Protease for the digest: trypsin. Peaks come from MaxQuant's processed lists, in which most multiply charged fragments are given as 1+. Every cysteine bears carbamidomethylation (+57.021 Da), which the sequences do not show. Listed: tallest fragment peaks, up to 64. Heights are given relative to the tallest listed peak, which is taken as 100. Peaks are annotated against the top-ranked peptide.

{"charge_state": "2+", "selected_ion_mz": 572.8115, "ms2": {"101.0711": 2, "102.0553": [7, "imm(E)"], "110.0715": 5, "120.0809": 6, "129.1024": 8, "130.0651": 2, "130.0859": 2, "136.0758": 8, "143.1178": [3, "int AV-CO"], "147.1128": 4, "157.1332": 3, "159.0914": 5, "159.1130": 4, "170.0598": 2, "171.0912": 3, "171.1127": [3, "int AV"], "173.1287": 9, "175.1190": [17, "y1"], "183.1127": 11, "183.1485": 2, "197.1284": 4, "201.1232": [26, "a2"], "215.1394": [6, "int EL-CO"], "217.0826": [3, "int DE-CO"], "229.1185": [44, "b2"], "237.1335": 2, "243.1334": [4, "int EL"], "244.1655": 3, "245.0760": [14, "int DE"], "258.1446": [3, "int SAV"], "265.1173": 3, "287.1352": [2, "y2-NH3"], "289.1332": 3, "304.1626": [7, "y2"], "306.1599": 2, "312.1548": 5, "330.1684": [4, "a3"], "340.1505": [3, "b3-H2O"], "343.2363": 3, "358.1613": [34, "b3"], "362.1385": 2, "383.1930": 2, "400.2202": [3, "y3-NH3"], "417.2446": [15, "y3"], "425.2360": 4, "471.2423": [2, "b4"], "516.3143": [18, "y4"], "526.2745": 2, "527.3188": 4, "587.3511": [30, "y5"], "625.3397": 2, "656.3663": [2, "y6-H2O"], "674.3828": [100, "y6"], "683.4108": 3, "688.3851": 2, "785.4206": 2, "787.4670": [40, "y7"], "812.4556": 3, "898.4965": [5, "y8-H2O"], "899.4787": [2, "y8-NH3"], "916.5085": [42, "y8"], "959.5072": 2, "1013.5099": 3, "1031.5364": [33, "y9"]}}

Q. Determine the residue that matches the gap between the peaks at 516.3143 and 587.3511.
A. The residue mass of alanine (A) is 71.0371, which matches the gap of 71.0368.

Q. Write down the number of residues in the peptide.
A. Residues: 10.

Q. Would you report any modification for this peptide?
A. No, there is none to report.

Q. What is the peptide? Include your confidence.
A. LDELSAVLER, probable, 90% / LDELSALVER, outside chance, 5%
Different peptides fit this precursor.

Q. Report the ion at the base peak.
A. m/z 674.3828 is y6: the last 6 residues (SAVLER), charge 1+.

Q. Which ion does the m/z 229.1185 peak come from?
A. The ion b2 gives the peak at m/z 229.1185; it corresponds to the first 2 residues (LD), charge 1+.